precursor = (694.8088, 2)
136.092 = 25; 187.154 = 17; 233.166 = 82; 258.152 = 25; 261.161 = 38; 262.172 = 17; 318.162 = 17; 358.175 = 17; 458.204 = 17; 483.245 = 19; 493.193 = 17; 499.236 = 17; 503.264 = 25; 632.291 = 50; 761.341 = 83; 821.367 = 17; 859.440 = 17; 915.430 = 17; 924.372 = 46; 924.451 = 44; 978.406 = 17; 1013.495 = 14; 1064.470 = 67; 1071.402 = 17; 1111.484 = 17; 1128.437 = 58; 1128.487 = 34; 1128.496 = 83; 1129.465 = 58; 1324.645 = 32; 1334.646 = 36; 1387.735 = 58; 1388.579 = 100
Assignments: 761.341 -> y6 | 233.166 -> a2 | 1064.470 -> y9-64 | 632.291 -> y5 | 924.372 -> y7 | 261.161 -> b2 | 1128.487 -> y9 | 503.264 -> y4 | 358.175 -> y3-17 | 1071.402 -> y8
ID: FLGM(+15.99)YEEQAER [near certain, 99%]
Modifications: oxidation on M4
Molecular formula: C60H89N15O21S
Error: -3.4 ppm
Matched intensity: 38%
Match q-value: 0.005
Measured neutral mass: 1387.603 Da
Order taken from the database: F1-L2, Q8-R11

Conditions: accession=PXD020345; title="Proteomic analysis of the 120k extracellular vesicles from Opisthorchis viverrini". The specimen is from Opisthorchis viverrini. Recorded for this sample: material: 120k extracellular vesicles from adult worm excretory/secretory products; medium: RPMI 1640 with 1% glucose; extract: intravesicular cargo proteins (sonication release); fraction: gel slice 1. Protein cleavage by trypsin. Which instrument? TripleTOF 6600.